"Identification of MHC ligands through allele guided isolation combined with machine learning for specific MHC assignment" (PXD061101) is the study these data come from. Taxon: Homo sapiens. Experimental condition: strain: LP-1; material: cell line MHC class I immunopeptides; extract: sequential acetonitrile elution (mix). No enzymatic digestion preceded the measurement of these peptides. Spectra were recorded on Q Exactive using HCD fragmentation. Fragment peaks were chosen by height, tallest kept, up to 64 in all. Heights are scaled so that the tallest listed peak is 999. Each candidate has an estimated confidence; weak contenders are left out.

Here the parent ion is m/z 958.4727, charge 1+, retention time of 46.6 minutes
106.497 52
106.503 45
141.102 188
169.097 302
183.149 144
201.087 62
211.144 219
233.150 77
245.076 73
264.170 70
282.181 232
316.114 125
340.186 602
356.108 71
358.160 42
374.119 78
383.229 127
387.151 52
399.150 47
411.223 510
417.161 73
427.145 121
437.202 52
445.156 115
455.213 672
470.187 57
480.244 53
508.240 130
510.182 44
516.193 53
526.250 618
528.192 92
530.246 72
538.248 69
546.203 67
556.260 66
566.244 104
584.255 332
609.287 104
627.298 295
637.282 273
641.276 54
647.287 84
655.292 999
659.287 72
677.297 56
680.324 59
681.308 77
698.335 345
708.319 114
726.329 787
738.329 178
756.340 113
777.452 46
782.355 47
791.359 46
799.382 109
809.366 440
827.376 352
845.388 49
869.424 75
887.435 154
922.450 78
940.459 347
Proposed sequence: APLEDEATL [0.99]
Mods: none
Theoretical neutral mass: 957.4655 Da
Precursor error: -0.1 ppm
Backbone bonds with an ion: 8 of 8
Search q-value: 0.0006
Species: Homo sapiens
Stretches of unproven order: none
Peak annotations: 141.102 a2+, 169.097 b2+, 183.149 PL-CO internal, 201.087 EA internal, 211.144 PL internal, 233.150 y2+, 245.076 ED internal, 282.181 b3+, 316.114 DEA internal, 340.186 PLE internal, 356.108 EDE-H2O internal, 358.160 LED internal, 374.119 EDE internal, 383.229 a4+, 411.223 b4+, 417.161 DEAT internal, 445.156 EDEA internal, 455.213 PLED internal, 508.240 b5-H2O+, 526.250 b5+, 530.246 y5-H2O+, 584.255 PLEDE internal, 627.298 a6+, 637.282 b6-H2O+, 655.292 b6+, 659.287 y6-H2O+, 677.297 y6+, 698.335 a7+, 708.319 b7-H2O+, 726.329 b7+, 799.382 a8+, 809.366 b8-H2O+, 827.376 b8+, 869.424 y8-H2O+, 887.435 y8+, 940.459 precursor-H2O+